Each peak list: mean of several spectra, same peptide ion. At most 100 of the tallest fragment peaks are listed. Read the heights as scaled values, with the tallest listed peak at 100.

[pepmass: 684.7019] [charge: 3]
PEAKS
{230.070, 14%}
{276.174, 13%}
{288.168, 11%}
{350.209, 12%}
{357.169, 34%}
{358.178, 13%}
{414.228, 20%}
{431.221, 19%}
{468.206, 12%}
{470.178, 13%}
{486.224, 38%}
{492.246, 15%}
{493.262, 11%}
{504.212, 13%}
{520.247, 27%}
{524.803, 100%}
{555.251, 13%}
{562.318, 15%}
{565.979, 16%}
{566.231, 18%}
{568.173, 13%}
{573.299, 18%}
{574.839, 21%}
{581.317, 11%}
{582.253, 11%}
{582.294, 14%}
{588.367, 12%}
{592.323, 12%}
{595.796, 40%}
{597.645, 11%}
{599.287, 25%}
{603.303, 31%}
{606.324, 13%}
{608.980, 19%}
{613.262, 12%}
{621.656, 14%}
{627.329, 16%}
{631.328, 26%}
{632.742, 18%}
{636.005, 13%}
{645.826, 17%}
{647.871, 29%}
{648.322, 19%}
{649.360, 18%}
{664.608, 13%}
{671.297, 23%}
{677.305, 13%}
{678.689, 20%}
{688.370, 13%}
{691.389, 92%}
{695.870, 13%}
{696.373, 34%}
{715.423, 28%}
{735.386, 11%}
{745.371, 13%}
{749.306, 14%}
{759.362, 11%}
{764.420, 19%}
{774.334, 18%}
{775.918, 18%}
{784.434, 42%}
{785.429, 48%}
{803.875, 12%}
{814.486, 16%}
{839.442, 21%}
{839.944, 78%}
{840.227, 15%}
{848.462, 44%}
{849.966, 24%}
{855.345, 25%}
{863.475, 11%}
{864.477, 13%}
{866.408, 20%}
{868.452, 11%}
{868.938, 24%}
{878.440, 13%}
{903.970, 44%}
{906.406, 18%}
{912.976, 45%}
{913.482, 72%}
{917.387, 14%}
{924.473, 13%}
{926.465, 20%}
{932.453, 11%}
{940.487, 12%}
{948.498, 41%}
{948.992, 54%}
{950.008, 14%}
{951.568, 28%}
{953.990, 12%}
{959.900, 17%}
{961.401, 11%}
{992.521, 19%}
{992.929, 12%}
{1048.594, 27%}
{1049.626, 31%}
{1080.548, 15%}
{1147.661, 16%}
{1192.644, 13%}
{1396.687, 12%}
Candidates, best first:
1) GVAEQWSFVPHVVNELLK [99%]
Modifications: none | Elemental formula: C96H146N24O26 | Bond coverage: 11 of 17
Peak identities:
b4	357.169
b4 M+1	358.178
SFVP internal	431.221
b5-NH3	468.206
WSFV internal	520.247
y9 2+	524.803
y15 3+	608.980
y11 2+	647.871
b6	671.297
precursor-H2O 3+	678.689
y12 2+	691.389
y6	715.423
y13-NH3 2+	775.918
y13 2+	784.434
y7	814.486
y14-H2O 2+	839.442
y14-NH3 2+	839.944
y14 2+	848.462
y15-H2O 2+	903.970
y15 2+	912.976
y15 2+ M+1	913.482
y16 2+	948.498
y16 2+ M+1	948.992
y8	951.568
y9	1048.594
y10	1147.661

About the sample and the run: The material is from Zea mays. For these spectra the fragmentation method was CID.